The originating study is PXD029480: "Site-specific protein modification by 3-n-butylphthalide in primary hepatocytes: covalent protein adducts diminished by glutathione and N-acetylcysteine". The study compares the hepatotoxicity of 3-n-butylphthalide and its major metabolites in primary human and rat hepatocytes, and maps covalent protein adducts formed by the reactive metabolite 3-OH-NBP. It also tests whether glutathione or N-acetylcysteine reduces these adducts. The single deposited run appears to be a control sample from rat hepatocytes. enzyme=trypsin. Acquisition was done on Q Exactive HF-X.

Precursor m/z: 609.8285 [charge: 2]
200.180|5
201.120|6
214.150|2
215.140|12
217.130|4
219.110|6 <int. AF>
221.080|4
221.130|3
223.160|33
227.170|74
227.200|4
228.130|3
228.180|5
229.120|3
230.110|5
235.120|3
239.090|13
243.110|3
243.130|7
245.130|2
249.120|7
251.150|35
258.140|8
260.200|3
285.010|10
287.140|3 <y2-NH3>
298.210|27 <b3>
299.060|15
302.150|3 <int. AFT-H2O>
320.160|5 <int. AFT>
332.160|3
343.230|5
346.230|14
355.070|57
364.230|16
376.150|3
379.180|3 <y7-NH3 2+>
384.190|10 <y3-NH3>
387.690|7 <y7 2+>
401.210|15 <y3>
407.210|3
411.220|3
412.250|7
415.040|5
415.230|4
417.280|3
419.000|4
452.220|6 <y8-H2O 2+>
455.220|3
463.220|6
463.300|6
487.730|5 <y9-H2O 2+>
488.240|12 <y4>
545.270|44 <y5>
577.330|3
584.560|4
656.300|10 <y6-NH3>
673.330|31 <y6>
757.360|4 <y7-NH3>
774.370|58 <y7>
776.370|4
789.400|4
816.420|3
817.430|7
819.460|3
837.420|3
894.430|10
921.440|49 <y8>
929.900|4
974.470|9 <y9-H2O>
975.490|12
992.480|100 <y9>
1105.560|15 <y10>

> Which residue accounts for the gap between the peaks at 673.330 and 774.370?
A difference of 101.040 is observed; it matches threonine (T), residue mass 101.048.

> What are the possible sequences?
ILAFTQGSPER
Match probability: 99%

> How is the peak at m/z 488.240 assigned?
m/z 488.240 is labelled y4, which refers to the last 4 residues (SPER), charge 1+.